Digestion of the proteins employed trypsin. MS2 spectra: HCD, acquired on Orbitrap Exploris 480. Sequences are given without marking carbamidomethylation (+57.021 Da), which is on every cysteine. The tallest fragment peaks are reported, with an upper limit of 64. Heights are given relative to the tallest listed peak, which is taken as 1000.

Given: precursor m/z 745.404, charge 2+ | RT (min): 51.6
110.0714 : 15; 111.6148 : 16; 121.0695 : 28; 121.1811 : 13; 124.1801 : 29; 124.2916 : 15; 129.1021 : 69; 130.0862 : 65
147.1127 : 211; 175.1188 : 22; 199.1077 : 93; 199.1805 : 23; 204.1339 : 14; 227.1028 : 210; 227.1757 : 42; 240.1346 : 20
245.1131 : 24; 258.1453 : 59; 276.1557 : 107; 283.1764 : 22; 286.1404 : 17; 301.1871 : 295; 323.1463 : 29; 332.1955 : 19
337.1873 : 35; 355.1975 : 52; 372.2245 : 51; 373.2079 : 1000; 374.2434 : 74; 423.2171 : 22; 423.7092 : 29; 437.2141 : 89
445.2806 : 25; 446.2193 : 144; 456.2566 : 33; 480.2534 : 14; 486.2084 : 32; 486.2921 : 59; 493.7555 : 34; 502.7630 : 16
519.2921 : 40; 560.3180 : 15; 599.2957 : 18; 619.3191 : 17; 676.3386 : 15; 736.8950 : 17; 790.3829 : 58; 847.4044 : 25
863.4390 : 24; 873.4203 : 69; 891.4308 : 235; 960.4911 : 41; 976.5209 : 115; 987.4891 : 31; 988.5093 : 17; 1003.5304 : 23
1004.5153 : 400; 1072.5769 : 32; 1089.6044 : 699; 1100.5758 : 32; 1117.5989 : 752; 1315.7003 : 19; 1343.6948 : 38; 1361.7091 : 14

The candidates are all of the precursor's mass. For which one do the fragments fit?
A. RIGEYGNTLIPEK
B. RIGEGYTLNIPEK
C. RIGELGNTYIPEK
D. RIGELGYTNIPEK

RIGEYGNTLIPEK, listed as A. Matched fragment ions of the b and y series: 14 for A, 10 for B, 9 for C and 9 for D.

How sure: confident
Explained peaks: 129.10 (y1-18), 130.09 (y1-17), 147.11 (y1), 199.11 (internal PE-28), 199.18 (internal LI-28), 227.10 (internal PE), 227.18 (internal LI), 258.15 (y2-18), 276.16 (y2), 355.20 (y3-18), 373.21 (y3), 437.21 (b8-18(2+)), 446.22 (b8(2+)), 456.26 (b4), 486.29 (y4), 493.76 (b9-18(2+)), 502.76 (b9(2+)), 619.32 (b5), 676.34 (b6), 736.90 (p-17(2+)), 790.38 (b7), 863.44 (a8), 873.42 (b8-18), 891.43 (b8), 976.52 (a9), 987.49 (b9-17), 1004.52 (b9), 1089.60 (a10), 1100.58 (b10-17), 1117.60 (b10), 1315.70 (a12), 1343.69 (b12)